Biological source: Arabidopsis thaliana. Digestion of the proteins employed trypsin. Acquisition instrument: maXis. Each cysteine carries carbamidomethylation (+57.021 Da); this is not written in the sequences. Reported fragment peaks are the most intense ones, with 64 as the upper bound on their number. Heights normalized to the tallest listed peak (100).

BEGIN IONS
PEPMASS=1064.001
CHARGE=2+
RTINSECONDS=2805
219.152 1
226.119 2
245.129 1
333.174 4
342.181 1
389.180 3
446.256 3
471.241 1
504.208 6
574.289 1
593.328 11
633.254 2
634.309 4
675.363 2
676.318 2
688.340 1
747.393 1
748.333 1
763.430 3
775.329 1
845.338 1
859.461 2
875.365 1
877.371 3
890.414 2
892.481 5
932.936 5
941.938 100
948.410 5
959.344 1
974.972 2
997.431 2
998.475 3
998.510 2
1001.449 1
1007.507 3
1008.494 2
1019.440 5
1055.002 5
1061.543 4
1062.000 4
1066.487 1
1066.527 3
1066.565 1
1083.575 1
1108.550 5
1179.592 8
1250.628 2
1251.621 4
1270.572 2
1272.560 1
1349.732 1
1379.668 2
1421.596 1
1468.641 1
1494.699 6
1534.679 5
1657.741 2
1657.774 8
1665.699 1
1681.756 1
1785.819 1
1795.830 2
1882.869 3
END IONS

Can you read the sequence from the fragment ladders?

Since the precursor at m/z 1064.001 has charge 2+, its neutral mass is 2125.987 Da.

y ions read from the C-terminal end; the starting point is water plus a proton (19.018):
y? 333.174: +314.156 = possibly K + W, or Q + W (order not shown)
y? 446.256: +113.082 = L/I
y? 593.328: +147.072 = F
y? 763.430: +170.102 = possibly A + V, or G + L/I (order not shown)
y? 892.481: +129.051 = E
y? 1007.507: +115.026 = D
y? 1108.550: +101.043 = T
y? 1179.592: +71.042 = A
y? 1250.628: +71.036 = A
y? 1379.668: +129.040 = E
y? 1494.699: +115.031 = D
y? 1657.774: +163.075 = Y
y? 1785.819: +128.045 = Q
y? 1882.869: +97.050 = P
End of the y ladder to MH+: 244.13 = possibly F + P, or L/I + M (order not shown)

Start at 1.007 (a proton) and follow the b series from the N-terminus:
b2 245.129: +244.122 = possibly F + P, or L/I + M (order not shown)
b3 342.181: +97.052 = P
b? 748.333: +406.152 = residues left unassigned
b? 877.371: +129.038 = E
b? 948.410: +71.039 = A
b? 1019.440: +71.030 = A
b? 1421.596: +402.156 = residues left unassigned
b? 1534.679: +113.083 = L/I
b? 1681.756: +147.077 = F

Joining the ladders at b 1421.596 and y 763.430: 57.02 = G

Reading, N- to C-terminus: <244.122>PQYDEAATDEGLFL<314.156> (unresolved stretches are given as masses). Read L as L or I.

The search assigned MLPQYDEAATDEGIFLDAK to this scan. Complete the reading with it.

244.122 = ML (calculated 244.125)
314.156 = DAK (calculated 314.159)
Whole peptide: calculated 2125.988 Da, measured 2125.987.

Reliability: firm
Fragment ions: 941.938 y(17)^2 | 593.328 y(5) | 1657.774 y(15) | 1179.592 y(11) | 1494.699 y(14) | 504.208 internal PQYD | 1108.550 y(10) | 932.936 y(17)-18^2 | 1019.440 b(9) | 1055.002 precursor-18^2 | 892.481 y(8) | 1534.679 b(14) | 948.410 b(8) | 333.174 y(3) | 877.371 b(7) | 389.180 internal PQY | 998.475 y(18)^2 | 763.430 y(7) | 446.256 y(4) | 1007.507 y(9) | 1882.869 y(17) | 1250.628 y(12) | 633.254 internal PQYDE | 1379.668 y(13) | 226.119 internal PQ | 1421.596 b(13) | 342.181 b(3) | 245.129 b(2) | 1785.819 y(16) | 1001.449 b(9)-18 | 748.333 b(6) | 1681.756 b(15)